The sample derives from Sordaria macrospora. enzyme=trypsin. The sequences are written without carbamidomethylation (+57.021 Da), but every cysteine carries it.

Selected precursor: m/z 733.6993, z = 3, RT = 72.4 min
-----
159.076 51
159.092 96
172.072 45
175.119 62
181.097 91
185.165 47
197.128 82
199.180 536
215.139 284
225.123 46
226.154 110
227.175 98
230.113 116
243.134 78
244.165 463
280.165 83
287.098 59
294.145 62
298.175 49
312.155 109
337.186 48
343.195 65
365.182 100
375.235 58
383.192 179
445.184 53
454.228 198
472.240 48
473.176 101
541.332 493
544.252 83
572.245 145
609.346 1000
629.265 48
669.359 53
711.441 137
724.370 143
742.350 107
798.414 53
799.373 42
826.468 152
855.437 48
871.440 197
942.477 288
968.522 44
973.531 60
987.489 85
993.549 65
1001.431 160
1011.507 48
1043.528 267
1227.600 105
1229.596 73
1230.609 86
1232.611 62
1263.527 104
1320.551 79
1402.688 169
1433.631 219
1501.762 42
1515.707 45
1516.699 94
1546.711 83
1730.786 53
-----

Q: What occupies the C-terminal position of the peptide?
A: R, arginine.

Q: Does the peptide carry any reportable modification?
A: No.

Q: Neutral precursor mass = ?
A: From (m/z − 1.00728) × 3 we get 2198.076 Da.

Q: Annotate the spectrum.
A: 159.09 imm. W, 175.12 y1, 215.14 a2, 225.12 b2-H2O, 230.11 SAA internal, 243.13 b2, 287.10 NGD internal, 312.16 b3-H2O, 343.20 LSAA internal, 375.24 y3, 383.19 b4-H2O, 454.23 b5-H2O, 472.24 b5, 473.18 NGDW internal, 609.35 y5, 724.37 y6, 799.37 y14-NH3++, 871.44 y7, 942.48 y8, 1043.53 y9, 1229.60 y10, 1230.61 y10 iso1, 1515.71 y13

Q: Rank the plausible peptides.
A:
- ELSAALVNGDWTAFDPHTVR | 99%
Probable second peptide in the scan: LIGYDHVGLGSDFDGIPTVPK, 3+, precursor 734.05. Ions: 227.18 b2, 244.17 y2, 541.33 y5, 711.44 y7, 798.41 b7, 826.47 y8, 855.44 b8, 968.52 b9, 973.53 y9, 1227.60 b12, 1232.61 y12, 1546.71 b15